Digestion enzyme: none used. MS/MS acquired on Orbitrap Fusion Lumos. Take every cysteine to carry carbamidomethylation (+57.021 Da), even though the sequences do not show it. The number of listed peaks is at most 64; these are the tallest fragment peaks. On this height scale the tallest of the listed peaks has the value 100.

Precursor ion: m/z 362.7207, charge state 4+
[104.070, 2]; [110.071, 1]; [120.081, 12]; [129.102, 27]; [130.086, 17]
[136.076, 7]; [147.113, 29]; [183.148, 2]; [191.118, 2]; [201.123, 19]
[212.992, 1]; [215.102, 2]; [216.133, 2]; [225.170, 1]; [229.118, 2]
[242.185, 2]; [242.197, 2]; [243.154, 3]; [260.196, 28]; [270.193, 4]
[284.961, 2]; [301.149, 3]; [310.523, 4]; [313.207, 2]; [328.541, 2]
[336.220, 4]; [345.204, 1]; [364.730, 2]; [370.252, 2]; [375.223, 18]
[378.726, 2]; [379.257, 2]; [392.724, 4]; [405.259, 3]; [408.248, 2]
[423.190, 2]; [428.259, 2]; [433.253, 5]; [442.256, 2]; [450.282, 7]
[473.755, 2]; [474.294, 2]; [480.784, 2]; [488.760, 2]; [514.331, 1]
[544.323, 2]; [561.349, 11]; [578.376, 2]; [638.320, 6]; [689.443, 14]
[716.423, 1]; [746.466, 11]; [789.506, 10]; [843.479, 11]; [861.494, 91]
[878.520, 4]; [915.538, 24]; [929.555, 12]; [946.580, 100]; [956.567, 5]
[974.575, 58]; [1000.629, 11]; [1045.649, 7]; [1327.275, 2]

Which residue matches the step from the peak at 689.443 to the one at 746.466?
A difference of 57.023 is observed; it matches glycine (G), residue mass 57.021.

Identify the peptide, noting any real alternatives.
RIYKKGDIVDIK, almost certain, 99%

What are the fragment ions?
147.113 y1; 260.196 y2; 375.223 y3; 474.294 y4; 270.193 b2; 433.253 b3; 561.349 b4; 689.443 b5; 746.466 b6; 861.494 b7; 974.575 b8; 129.102 y1-H2O; 130.086 y1-NH3; 242.185 y2-H2O; 544.323 b4-NH3; 336.220 b5-H2O²⁺; 364.730 b6-H2O²⁺; 843.479 b7-H2O; 956.567 b8-H2O; 242.197 a2; 405.259 a3; 946.580 a8; 201.123 int DI-CO; 215.102 int VD; 229.118 int DI; 301.149 int KGD; 136.076 immonium Y

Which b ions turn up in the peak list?
b2, b3, b4, b5, b6, b7 and b8.